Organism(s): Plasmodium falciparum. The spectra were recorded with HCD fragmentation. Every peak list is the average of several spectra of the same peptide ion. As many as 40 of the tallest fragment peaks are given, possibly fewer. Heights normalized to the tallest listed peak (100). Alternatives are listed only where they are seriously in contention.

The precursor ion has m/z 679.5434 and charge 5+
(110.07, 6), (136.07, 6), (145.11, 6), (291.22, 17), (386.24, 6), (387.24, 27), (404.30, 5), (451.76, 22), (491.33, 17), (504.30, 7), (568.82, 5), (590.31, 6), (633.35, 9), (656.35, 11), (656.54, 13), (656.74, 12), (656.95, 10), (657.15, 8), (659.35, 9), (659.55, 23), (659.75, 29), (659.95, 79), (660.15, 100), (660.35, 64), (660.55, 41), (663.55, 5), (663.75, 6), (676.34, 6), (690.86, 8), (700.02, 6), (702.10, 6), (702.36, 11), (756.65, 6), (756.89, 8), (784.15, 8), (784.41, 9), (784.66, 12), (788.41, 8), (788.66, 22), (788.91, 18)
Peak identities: [(660.15, "precursor-H3PO4^5+ M+1"), (659.95, "precursor-H3PO4^5+"), (660.35, "precursor-H3PO4^5+ M+2"), (660.55, "precursor-H3PO4^5+ M+3"), (387.24, "b4^2+"), (451.76, "b5^2+"), (291.22, "y1"), (491.33, "y3"), (633.35, "y8^2+"), (690.86, "y9^2+"), (504.30, "y6^2+"), (145.11, "intact tag"), (700.02, "y14^3+"), (568.82, "y7^2+"), (404.30, "y2")]
Interpretation: [iTRAQ4plex]-QLK[iTRAQ4plex]DEINS[Phospho]SNEK[iTRAQ4plex]DDEEK[iTRAQ4plex]EDSLK[iTRAQ4plex]
Estimated probability: 50%
Competing matches: [iTRAQ4plex]-QLK[iTRAQ4plex]DEINSS[Phospho]NEK[iTRAQ4plex]DDEEK[iTRAQ4plex]EDSLK[iTRAQ4plex] [50%]